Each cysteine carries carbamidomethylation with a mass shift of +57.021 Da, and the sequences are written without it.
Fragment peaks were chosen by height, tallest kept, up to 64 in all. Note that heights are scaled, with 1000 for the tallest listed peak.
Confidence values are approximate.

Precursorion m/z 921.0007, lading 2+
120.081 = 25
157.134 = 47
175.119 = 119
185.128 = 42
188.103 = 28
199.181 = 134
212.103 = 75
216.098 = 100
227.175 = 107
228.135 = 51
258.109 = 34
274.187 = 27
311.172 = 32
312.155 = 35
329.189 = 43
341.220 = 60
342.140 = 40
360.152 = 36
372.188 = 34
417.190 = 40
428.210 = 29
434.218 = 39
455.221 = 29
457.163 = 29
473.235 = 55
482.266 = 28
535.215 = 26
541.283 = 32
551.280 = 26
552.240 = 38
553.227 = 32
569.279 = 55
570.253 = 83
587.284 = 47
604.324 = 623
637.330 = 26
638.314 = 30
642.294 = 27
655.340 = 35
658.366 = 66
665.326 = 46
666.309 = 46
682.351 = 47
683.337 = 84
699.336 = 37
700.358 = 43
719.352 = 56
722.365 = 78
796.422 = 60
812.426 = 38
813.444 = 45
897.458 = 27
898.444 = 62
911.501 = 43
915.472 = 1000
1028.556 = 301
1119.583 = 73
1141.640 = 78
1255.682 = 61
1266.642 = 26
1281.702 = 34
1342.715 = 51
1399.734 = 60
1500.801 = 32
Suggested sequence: ILNTGSNIIPVDGLCVR
Confidence in the match: almost certain, 99%
Modifications: only the fixed ones
Monoisotopic mass: 1839.9877 Da
Explained intensity: 71%
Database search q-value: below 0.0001
Protein: Aspartate-semialdehyde dehydrogenase (asd, B4F0U9)
Protein's organism: Proteus mirabilis
Measured neutral mass: 1839.987 Da
Order not shown by the fragments: P10-V11, G13-L14
Interpreted peaks:
120.081 = 25 <none>
157.134 = 47 <none>
175.119 = 119 <y1>
185.128 = 42 <none>
188.103 = 28 <internal-NT-CO>
199.181 = 134 <a2>
212.103 = 75 <none>
216.098 = 100 <internal-NT>
227.175 = 107 <b2>
228.135 = 51 <internal-LN>
258.109 = 34 <none>
274.187 = 27 <y2>
311.172 = 32 <none>
312.155 = 35 <internal-PVD>
329.189 = 43 <none>
341.220 = 60 <b3>
342.140 = 40 <none>
360.152 = 36 <internal-NTGS>
372.188 = 34 <internal-GSNI>
417.190 = 40 <y3-NH3>
428.210 = 29 <none>
434.218 = 39 <y3>
455.221 = 29 <none>
457.163 = 29 <none>
473.235 = 55 <none>
482.266 = 28 <b5-NH3>
535.215 = 26 <none>
541.283 = 32 <none>
551.280 = 26 <none>
552.240 = 38 <none>
553.227 = 32 <none>
569.279 = 55 <none>
570.253 = 83 <none>
587.284 = 47 <none>
604.324 = 623 <y5>
637.330 = 26 <none>
638.314 = 30 <none>
642.294 = 27 <internal-PVDGLC>
655.340 = 35 <none>
658.366 = 66 <none>
665.326 = 46 <none>
666.309 = 46 <none>
682.351 = 47 <b7-H2O>
683.337 = 84 <b7-NH3>
699.336 = 37 <none>
700.358 = 43 <b7>
719.352 = 56 <y6>
722.365 = 78 <none>
796.422 = 60 <b8-NH3>
812.426 = 38 <none>
813.444 = 45 <b8>
897.458 = 27 <y8-H2O>
898.444 = 62 <y8-NH3>
911.501 = 43 <none>
915.472 = 1000 <y8>
1028.556 = 301 <y9>
1119.583 = 73 <none>
1141.640 = 78 <y10>
1255.682 = 61 <y11>
1266.642 = 26 <none>
1281.702 = 34 <none>
1342.715 = 51 <y12>
1399.734 = 60 <y13>
1500.801 = 32 <none>

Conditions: The study covers Candida albicans and Proteus mirabilis HI4320. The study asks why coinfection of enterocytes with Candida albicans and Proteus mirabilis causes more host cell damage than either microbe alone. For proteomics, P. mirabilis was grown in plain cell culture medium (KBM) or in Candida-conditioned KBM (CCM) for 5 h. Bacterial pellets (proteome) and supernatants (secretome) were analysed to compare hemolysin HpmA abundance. Peptides were generated by digestion with trypsin. The mass spectrometer used for acquisition was Q Exactive HF.